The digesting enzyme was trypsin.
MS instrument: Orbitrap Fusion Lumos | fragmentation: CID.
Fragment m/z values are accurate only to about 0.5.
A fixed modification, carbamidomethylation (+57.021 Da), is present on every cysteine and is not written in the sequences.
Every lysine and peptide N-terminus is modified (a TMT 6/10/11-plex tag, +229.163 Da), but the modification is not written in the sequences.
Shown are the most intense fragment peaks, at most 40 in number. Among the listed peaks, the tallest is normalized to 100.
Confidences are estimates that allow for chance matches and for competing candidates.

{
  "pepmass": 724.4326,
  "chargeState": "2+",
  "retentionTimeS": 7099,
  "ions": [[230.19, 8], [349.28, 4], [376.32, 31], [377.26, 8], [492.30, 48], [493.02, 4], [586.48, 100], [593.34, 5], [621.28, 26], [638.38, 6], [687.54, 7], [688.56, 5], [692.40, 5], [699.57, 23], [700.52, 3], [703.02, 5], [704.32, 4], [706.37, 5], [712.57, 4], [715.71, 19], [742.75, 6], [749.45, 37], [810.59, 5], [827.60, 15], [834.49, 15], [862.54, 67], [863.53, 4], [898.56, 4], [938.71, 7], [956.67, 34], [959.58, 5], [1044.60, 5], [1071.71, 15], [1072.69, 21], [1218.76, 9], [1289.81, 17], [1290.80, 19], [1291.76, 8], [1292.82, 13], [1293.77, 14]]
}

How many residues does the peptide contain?
A total of 8 residues.

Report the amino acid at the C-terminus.
Lysine (K).

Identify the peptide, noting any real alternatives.
FDEQLPIK
Estimated confidence: confident

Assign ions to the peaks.
349.28,a(1)
376.32,y(1)
377.26,b(1)
492.30,b(2)
586.48,y(3)
593.34,a(3)
621.28,b(3)
699.57,y(4)
700.52,y(4) 13C
715.71,p-H2O++
749.45,b(4)
810.59,y(5)-NH3
827.60,y(5)
834.49,a(5)
862.54,b(5)
863.53,b(5) 13C
938.71,y(6)-H2O
956.67,y(6)
959.58,b(6)
1044.60,a(7)
1071.71,y(7)
1072.69,b(7)

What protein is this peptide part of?
Neurofibromin (NF1, P21359), residues 17 to 24.

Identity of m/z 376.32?
The peak at m/z 376.32 comes from y(1), that is, the last residue (K), charge 1+.

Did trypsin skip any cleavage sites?
None.

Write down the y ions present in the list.
y1, y3, y4, y5, y6 and y7.